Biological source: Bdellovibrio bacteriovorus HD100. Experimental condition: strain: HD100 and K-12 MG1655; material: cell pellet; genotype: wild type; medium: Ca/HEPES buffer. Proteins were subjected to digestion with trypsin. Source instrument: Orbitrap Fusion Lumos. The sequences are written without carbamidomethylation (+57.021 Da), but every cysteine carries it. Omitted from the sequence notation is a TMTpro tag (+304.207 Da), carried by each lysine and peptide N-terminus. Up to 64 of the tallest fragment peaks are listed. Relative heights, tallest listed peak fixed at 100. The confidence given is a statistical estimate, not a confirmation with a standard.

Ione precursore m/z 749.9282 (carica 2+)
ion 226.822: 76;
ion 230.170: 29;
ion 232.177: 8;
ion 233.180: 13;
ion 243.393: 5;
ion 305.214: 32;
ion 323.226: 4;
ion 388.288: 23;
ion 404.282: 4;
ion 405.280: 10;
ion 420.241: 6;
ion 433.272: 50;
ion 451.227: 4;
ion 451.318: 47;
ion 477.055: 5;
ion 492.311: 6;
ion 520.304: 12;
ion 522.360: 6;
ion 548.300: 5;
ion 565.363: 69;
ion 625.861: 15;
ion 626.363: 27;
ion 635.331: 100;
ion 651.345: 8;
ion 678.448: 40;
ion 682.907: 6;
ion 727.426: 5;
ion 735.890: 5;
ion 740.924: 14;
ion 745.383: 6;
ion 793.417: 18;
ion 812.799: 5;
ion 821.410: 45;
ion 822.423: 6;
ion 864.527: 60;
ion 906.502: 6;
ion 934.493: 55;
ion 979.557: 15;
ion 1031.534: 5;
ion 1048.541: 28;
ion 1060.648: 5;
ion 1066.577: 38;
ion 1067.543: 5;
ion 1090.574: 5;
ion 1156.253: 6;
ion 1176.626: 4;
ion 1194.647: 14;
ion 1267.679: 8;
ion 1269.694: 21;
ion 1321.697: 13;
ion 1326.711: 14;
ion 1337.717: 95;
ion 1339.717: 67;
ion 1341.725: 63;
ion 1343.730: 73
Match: QSDWLNK
How sure: 0.99
PTMs: only the fixed ones
Formula: C55[13C]14H109N13[15N]4O19
Calculated mass: 1497.8437 Da
Intensity explained: 49%
Backbone bonds with an ion: 6 of 6
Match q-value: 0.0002
Measured neutral mass: 1497.842 Da
Interpreted peaks: intact tag (305.214) | a1 (405.280) | b1 (433.272) | y1 (451.318) | a2 (492.311) | b2 (520.304) | y2 (565.363) | b3 (635.331) | y3 (678.448) | prec-H2O^2 (740.924) | a4 (793.417) | b4 (821.410) | y4 (864.527) | a5 (906.502) | b5 (934.493) | y5 (979.557) | b6 (1048.541) | y6 (1066.577)